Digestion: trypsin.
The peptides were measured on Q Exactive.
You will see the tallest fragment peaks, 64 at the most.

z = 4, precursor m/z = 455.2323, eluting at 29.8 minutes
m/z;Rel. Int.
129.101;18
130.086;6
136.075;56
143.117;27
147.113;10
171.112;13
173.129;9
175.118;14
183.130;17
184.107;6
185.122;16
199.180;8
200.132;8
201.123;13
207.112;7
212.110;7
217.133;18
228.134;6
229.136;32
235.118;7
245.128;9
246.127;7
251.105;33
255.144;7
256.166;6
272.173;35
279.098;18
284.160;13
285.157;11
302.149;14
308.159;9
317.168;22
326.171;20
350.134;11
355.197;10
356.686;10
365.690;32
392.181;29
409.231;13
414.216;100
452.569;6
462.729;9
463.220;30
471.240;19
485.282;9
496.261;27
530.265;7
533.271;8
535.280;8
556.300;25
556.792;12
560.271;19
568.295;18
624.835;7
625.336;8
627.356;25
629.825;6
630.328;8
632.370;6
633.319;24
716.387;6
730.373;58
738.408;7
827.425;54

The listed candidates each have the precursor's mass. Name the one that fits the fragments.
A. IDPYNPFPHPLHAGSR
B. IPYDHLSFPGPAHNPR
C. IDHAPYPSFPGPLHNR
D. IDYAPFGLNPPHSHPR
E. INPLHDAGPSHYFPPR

D, which is IDYAPFGLNPPHSHPR.

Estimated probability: 0.99
Identified fragments: Imm-Y at 136.075, internal-GL-CO at 143.117, internal-GL at 171.112, y1+ at 175.118, a2+ at 201.123, internal-PF-CO at 217.133, internal-LN at 228.134, internal-PH at 235.118, internal-PF at 245.128, internal-DY-CO at 251.105, y2-NH3+ at 255.144, y2+ at 272.173, internal-DY at 279.098, internal-GLN at 285.157, internal-PFG at 302.149, y5-H2O++ at 308.159, y5++ at 317.168, internal-DYA at 350.134, y6-H2O++ at 356.686, y6++ at 365.690, b3+ at 392.181, y3+ at 409.231, y7++ at 414.216, y12+++ at 452.569, y8-NH3++ at 462.729, b4+ at 463.220, y8++ at 471.240, y4+ at 496.261, b5+ at 560.271, y11++ at 629.825, y11++ isotope at 630.328, y5+ at 633.319, y6+ at 730.373, y7+ at 827.425